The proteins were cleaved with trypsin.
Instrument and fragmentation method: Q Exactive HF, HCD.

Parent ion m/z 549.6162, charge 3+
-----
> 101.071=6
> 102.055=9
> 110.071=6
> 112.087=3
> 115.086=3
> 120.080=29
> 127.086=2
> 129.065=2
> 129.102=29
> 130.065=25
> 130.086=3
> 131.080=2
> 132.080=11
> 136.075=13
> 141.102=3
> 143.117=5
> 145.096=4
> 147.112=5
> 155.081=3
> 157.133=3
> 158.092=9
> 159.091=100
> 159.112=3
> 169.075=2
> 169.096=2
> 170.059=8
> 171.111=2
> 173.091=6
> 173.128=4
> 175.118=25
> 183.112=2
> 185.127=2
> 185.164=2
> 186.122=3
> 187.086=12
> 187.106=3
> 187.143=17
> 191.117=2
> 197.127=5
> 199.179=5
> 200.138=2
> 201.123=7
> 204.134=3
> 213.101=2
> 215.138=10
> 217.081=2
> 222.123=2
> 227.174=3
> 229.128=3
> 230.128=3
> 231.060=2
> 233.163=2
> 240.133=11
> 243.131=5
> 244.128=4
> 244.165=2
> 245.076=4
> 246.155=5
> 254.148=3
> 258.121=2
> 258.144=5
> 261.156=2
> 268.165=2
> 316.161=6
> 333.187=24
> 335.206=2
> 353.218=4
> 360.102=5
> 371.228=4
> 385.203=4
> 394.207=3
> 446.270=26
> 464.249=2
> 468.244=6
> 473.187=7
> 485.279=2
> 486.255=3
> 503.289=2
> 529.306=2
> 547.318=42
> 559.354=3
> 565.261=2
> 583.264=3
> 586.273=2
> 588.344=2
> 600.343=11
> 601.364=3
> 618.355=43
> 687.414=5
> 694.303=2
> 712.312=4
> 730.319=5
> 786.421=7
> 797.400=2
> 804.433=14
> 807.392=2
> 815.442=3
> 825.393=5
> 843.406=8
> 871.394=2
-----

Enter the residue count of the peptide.
The peptide has 14 residues.

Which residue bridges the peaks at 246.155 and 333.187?
Difference 87.032, in line with serine (S) (residue mass 87.032).

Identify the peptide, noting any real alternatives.
EKLDDELWATLSAR
Estimated confidence: 0.99

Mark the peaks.
175.118: y1; 246.155: y2; 333.187: y3; 446.270: y4; 547.318: y5; 618.355: y6; 804.433: y7; 258.144: b2; 371.228: b3; 486.255: b4; 730.319: b6; 843.406: b7; 158.092: y1-NH3; 229.128: y2-NH3; 316.161: y3-NH3; 529.306: y5-H2O; 600.343: y6-H2O; 786.421: y7-H2O; 394.207: y7-NH3++; 240.133: b2-H2O; 353.218: b3-H2O; 468.244: b4-H2O; 712.312: b6-H2O; 825.393: b7-H2O; 102.055: a1; 145.096: int. AT-CO; 155.081: int. AT-H2O; 173.091: int. AT; 173.128: int. LS-CO; 183.112: int. LS-H2O; 187.143: int. TL-CO; 197.127: int. TL-H2O; 201.123: int. LS; 215.138: int. TL; 217.081: int. DE-CO; 230.128: int. WA-CO; 231.060: int. DD; 243.131: int. EL; 245.076: int. DE; 258.121: int. WA; 360.102: int. DDE; 473.187: int. LDDE; 112.087: immonium R-NH3; 159.091: immonium W

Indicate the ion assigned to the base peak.
The peak at m/z 159.091 is the ion immonium W, which here means the immonium ion of tryptophan.